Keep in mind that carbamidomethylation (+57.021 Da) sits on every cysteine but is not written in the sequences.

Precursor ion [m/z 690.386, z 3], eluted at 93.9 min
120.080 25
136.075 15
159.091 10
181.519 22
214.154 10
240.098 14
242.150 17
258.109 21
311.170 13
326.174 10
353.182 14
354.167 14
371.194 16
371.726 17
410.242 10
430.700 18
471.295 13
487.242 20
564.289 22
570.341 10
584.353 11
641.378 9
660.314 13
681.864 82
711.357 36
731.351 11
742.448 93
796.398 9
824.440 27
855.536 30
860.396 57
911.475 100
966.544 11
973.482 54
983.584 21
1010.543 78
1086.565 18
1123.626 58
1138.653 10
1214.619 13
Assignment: M[+15.9949]RENLAELLQLPAAAVSVK
ID confidence: strong
Other contenders: none close
Modifications: oxidation on M1
Explained intensity: 40%
Bonds covered: 8 of 18
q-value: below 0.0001
Species: Toxoplasma gondii
Observed mass: 2068.136 Da
Peak assignments: 242.150 is internal-AAV, 311.170 is internal-PAAA, 371.726 is y8++, 410.242 is internal-QLPA, 430.700 is b7++, 487.242 is b8++, 641.378 is y18+++, 660.314 is b5+, 731.351 is b6+, 742.448 is y8+, 796.398 is b7-CH4SO+, 855.536 is y9+, 860.396 is b7+, 973.482 is b8+, 983.584 is y10+, 1086.565 is b9+, 1214.619 is b10+

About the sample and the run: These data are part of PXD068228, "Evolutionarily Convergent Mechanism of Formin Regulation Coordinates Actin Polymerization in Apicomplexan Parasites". Material from Toxoplasma gondii ME49 was analysed. Experimental condition: strain: ME49; extract: in-gel tryptic digest. Protein digestion was performed with trypsin. Instrument: Orbitrap Eclipse.